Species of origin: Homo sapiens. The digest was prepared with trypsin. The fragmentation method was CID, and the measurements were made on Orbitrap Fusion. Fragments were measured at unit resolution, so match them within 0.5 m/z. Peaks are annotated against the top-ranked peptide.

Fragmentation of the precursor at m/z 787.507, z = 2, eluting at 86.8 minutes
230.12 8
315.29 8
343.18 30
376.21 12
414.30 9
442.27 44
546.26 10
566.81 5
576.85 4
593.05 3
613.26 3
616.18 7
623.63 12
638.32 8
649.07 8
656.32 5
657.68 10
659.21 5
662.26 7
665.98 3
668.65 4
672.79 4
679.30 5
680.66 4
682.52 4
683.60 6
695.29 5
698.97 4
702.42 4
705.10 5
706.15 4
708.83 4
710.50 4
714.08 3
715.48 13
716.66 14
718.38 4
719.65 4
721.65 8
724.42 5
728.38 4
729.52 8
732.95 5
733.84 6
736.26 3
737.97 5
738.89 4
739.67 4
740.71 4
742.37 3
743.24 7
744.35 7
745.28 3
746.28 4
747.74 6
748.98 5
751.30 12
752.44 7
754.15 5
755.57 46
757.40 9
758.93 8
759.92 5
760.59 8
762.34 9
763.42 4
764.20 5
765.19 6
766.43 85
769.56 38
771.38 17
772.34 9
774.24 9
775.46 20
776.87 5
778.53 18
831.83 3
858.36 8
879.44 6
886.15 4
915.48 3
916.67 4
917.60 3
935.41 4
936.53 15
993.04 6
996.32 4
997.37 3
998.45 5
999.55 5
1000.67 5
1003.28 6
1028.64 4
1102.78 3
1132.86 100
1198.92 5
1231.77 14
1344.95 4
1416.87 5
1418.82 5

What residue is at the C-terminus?
Lysine, written K.

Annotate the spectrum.
315.29 a1, 343.18 b1, 376.21 y1, 414.30 a2, 442.27 b2, 546.26 y2, 566.81 y8++, 638.32 b4, 778.53 p-H2O++, 858.36 b6, 879.44 y5, 915.48 b7, 936.53 y6, 1028.64 b8, 1132.86 y8, 1231.77 y9

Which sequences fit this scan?
[TMT6plex]-LVPVGYGIK[Acetyl]K[TMT6plex]
P(correct): 0.99
Next best: n/a

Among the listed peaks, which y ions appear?
y1, y2, y5, y6, y8 and y9.

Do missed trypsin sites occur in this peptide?
No missed cleavages.

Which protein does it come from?
Elongation factor 1-beta (EEF1B2, P24534), residues 177 to 186.

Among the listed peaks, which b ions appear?
b1, b2, b4, b6, b7 and b8.